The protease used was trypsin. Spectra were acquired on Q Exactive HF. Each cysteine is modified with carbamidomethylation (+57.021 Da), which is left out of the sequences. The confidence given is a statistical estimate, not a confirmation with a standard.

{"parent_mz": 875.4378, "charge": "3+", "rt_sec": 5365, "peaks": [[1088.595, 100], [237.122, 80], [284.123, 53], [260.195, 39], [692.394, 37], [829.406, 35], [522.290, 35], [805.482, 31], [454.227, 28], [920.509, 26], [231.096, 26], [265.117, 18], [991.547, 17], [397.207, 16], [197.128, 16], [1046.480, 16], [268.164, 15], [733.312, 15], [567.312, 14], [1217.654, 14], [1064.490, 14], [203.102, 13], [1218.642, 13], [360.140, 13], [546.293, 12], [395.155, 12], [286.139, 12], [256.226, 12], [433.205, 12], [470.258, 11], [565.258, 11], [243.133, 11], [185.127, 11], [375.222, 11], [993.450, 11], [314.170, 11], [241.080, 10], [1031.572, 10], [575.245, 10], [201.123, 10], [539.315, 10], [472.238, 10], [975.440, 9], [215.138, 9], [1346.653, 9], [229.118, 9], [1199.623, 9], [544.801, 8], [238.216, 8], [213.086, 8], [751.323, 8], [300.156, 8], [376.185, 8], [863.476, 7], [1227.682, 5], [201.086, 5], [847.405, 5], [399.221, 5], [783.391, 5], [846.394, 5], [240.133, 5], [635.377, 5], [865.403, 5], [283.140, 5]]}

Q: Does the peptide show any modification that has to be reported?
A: No.

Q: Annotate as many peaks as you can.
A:
260.195,y2 +IK
375.222,y3 +D
522.290,y4 +F
635.377,y5 +I
692.394,y6 +G
805.482,y7 +L
920.509,y8 +D
991.547,y9 +A
1088.595,y10 +P
544.801,y10(2+)
265.117,b2 +TY
751.323,b8
993.450,b10 +LE
1064.490,b11 +A
1199.623,y11-18
575.245,b6-18
733.312,b8-18
846.394,b9-18
975.440,b10-18
1046.480,b11-18
237.122,a2
185.127,internal AL
197.128,internal LT-18
201.086,internal EA
201.123,internal DL-28
203.102,internal TE-28
213.086,internal TE-18
215.138,internal LT
229.118,internal DL
231.096,internal TE
243.133,internal LE
284.123,internal PAD
286.139,internal DLG
300.156,internal ADL
314.170,internal ALE
360.140,internal TEE
376.185,internal IFD
397.207,internal PADL
399.221,internal DLGI
433.205,internal GIFD
454.227,internal PADLG
567.312,internal PADLGI

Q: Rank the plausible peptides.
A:
1) TYGDGVSALEALTEEPADLGIFDIK (prob. 99%)

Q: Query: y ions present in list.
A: y2, y3, y4, y5, y6, y7, y8, y9 and y10.